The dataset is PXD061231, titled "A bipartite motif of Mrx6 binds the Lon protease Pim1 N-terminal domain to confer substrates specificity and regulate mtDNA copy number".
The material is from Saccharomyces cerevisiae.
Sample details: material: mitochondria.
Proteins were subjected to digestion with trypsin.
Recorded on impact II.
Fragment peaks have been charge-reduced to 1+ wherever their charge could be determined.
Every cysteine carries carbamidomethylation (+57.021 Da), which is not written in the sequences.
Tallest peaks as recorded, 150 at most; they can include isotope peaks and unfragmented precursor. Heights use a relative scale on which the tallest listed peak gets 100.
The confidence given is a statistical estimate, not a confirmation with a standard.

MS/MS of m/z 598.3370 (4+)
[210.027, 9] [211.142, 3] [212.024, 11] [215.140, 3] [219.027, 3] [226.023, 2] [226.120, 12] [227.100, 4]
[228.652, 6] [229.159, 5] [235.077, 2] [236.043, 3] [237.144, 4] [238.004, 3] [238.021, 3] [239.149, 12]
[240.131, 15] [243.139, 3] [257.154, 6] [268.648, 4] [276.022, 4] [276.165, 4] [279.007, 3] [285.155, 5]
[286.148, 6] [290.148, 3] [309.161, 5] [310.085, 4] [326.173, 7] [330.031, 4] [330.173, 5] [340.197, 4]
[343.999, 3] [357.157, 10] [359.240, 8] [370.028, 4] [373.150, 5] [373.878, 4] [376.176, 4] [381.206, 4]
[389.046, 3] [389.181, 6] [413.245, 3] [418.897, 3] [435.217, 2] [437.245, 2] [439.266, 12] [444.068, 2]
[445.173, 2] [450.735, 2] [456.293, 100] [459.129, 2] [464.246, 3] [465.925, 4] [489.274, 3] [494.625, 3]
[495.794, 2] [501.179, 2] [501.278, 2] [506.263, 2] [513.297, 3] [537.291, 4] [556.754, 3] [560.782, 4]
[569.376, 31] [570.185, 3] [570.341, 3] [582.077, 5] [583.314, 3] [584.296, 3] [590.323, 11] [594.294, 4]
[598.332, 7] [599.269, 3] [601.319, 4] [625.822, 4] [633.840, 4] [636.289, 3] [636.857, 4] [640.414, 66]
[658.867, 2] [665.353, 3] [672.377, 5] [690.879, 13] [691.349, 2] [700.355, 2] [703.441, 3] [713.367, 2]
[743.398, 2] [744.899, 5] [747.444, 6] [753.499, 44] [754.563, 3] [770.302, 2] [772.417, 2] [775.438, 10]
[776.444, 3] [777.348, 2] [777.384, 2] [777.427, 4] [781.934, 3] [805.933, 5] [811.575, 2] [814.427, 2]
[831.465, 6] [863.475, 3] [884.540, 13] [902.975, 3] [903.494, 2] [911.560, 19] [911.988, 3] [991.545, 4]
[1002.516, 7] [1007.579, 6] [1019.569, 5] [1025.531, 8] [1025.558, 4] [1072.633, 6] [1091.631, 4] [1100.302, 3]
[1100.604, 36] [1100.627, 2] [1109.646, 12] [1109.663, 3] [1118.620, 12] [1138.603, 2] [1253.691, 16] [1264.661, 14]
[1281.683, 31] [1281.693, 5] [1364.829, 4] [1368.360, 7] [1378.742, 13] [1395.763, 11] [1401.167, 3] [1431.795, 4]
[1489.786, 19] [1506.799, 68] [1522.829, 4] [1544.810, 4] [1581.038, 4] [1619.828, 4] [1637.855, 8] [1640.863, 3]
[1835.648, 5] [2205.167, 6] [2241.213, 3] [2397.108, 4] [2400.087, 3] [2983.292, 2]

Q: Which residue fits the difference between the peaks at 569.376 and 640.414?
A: The gap equals 71.038 and corresponds to alanine (A), which has a residue mass of 71.037.

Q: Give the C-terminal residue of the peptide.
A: Arginine [R].

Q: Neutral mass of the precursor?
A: Using (m/z − 1.00728) × 4, the mass is 2389.319 Da.

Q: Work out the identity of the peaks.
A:
  211.142 LP internal
  226.120 PQ internal
  227.100 PE internal
  228.652 y4^2
  239.149 b2-H2O
  240.131 b2-NH3
  326.173 VPE internal
  357.157 PQM internal
  359.240 y3
  389.181 YPQ internal
  437.245 b8-NH3^2
  439.266 y4-NH3
  456.293 y4
  501.278 b9-H2O^2
  569.376 y5
  636.857 y11^2
  640.414 y6
  744.899 b13-H2O^2
  753.499 y7
  775.438 b7-H2O
  776.444 b7-H2O iso1
  884.540 y8
  902.975 b16-NH3^2
  1002.516 b9-NH3
  1100.604 b10-H2O
  1109.646 y10
  1118.620 b10
  1253.691 a11
  1264.661 b11-NH3
  1281.683 b11
  1378.742 b12
  1506.799 b13
  1619.828 b14-H2O

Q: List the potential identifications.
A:
1. QKPPKDVPEVYPQMLALPIAR (99%)